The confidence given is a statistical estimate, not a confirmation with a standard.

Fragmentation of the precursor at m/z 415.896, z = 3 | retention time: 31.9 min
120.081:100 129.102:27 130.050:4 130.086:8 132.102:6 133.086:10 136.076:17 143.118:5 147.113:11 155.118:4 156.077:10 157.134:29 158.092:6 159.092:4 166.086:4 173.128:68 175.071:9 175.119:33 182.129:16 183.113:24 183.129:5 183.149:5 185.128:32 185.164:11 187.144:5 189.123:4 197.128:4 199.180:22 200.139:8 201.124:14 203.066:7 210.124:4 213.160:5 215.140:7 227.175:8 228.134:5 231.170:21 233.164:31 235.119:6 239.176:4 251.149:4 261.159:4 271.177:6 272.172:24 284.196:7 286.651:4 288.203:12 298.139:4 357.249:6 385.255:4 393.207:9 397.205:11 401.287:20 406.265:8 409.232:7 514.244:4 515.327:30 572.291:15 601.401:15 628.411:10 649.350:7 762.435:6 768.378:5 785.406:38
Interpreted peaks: imm F (120.081), imm Y (136.076), y1-NH3 (158.092), y1 (175.119), a2 (233.164), b2 (261.159), y2 (272.172), y4^2 (286.651), y7^2 (393.207), y3 (409.232), y4 (572.291), y7-NH3 (768.378), y7 (785.406)
Putative IDs:
* FLTVGGVYHPR	confident, 99%
Molecular formula: C59H88N16O14 | Monoisotopic mass: 1244.6666 Da | Intensity explained: 34% | Organism: Mus musculus | Termini: one end was not made by the enzyme | Order not shown by the fragments: F1-L2, T3-V4, G5-V7

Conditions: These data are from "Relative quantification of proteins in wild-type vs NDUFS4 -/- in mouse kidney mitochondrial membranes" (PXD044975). The sample was obtained from Mus musculus. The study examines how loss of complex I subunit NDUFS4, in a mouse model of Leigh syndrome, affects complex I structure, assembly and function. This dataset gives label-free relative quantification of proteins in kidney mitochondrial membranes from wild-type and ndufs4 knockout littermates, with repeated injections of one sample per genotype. Sample details: material: kidney mitochondrial membranes; genotype: Ndufs4 knockout (-/-); health: Leigh syndrome model; time: age 4-5 weeks. The digest was prepared with trypsin. Measured on Q Exactive HF (HCD).